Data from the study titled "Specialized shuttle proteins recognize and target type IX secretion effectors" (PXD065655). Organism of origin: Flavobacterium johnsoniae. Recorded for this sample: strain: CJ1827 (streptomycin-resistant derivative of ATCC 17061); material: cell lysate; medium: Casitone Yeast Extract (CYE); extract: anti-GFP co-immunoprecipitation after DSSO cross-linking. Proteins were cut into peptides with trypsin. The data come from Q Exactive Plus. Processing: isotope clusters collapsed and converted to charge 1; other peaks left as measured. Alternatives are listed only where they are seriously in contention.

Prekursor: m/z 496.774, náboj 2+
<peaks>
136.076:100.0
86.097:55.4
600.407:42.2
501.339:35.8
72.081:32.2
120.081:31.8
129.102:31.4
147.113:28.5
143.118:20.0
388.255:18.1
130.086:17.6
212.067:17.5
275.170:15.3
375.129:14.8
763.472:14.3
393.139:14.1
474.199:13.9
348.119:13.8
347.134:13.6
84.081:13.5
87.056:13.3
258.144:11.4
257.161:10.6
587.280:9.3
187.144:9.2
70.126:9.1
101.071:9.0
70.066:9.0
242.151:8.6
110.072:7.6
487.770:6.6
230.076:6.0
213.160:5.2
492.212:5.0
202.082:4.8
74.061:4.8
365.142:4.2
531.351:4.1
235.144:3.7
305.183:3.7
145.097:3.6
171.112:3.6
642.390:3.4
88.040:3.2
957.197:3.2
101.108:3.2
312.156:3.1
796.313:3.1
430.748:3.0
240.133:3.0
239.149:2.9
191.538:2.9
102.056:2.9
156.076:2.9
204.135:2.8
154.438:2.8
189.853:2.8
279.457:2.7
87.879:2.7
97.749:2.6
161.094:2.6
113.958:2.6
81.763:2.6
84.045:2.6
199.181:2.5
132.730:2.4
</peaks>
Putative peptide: [Formyl]-NSYVIIQK
Certainty: 0.80
Other possibilities: NS[Formyl]YVIIQK - 0.10
Protein match: Large ribosomal subunit protein uL3 (rplC, A5FMY1)
Measured neutral mass: 991.533 Da
Ions assigned, assuming the first: 136.076: immonium Y; 86.097: immonium L/I; 600.407: y5; 501.339: y4; 72.081: immonium V; 129.102: y1-H2O; 147.113: y1; 388.255: y3; 130.086: y1-NH3; 212.067: b2-H2O; 275.170: y2; 375.129: b3-H2O; 763.472: y6; 393.139: b3; 474.199: b4-H2O; 84.081: immonium K-NH3; 87.056: immonium N; 258.144: y2-NH3; 257.161: y2-H2O; 587.280: b5-H2O; 101.071: immonium Q; 242.151: int(IQ); 487.770: prec-H2O 2+; 230.076: b2; 213.160: int(VI); 492.212: b4; 202.082: a2; 365.142: a3; 101.108: immonium K; 84.045: immonium Q-NH3